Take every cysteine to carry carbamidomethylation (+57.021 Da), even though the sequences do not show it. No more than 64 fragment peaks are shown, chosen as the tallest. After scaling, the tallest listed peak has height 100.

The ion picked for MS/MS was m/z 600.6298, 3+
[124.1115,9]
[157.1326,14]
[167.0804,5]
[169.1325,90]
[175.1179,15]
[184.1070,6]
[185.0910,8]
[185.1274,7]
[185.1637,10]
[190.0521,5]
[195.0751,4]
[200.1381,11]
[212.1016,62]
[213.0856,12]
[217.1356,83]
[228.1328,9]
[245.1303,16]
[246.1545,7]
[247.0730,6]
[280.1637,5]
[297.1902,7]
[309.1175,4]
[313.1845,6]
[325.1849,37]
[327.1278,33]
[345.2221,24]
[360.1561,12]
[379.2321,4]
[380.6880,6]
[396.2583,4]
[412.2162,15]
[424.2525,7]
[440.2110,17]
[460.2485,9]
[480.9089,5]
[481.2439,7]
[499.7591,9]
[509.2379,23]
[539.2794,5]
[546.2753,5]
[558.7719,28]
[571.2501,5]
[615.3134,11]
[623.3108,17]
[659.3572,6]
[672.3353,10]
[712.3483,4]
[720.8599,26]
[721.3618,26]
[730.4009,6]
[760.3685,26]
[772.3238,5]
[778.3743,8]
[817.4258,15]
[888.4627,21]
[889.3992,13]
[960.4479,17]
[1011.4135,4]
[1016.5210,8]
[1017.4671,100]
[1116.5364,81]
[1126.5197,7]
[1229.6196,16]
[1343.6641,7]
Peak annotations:
* 175.1179 = y1
* 184.1070 = int(PN-CO)
* 185.0910 = int(DP-CO)
* 200.1381 = int(NI-CO)
* 212.1016 = int(PN)
* 213.0856 = int(DP)
* 217.1356 = a2
* 228.1328 = int(NI)
* 245.1303 = b2
* 246.1545 = y2
* 247.0730 = int(MD)
* 325.1849 = int(PNI)
* 327.1278 = int(DPN)
* 345.2221 = y3
* 360.1561 = b3
* 380.6880 = y6++
* 424.2525 = int(PNIV)
* 440.2110 = int(DPNI)
* 460.2485 = y4
* 480.9089 = y13+++
* 481.2439 = y13+++ 13C
* 509.2379 = y9++
* 558.7719 = y10++
* 571.2501 = b5
* 615.3134 = y11++
* 623.3108 = y5
* 672.3353 = y12++
* 712.3483 = y13-NH3++
* 720.8599 = y13++
* 721.3618 = y13++ 13C
* 760.3685 = y6
* 778.3743 = y14++
* 960.4479 = y8
* 1017.4671 = y9
* 1116.5364 = y10
* 1229.6196 = y11
* 1343.6641 = y12
Match: IMDPNIVGAEHYDVAR
Probability correct: 0.99
Molecular formula: C78H122N22O25S; Theoretical neutral mass: 1798.8672 Da; Intensity explained: 73%; Backbone bonds with an ion: 13 of 15; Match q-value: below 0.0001; Stretches of unproven order: I1-M2, A9-E10

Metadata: Material from Sparus aurata was analysed. Gilthead seabream were exposed to mild and more intense levels of different stressors (overcrowding, repeated net-handling, hypoxia) in triplicate tanks, with four fish per tank sampled. Skin mucus proteomes were profiled by shotgun proteomics to find minimally invasive stress biomarkers and stress-related pathway changes. Proteolysis was carried out with trypsin. Instrument = Q Exactive.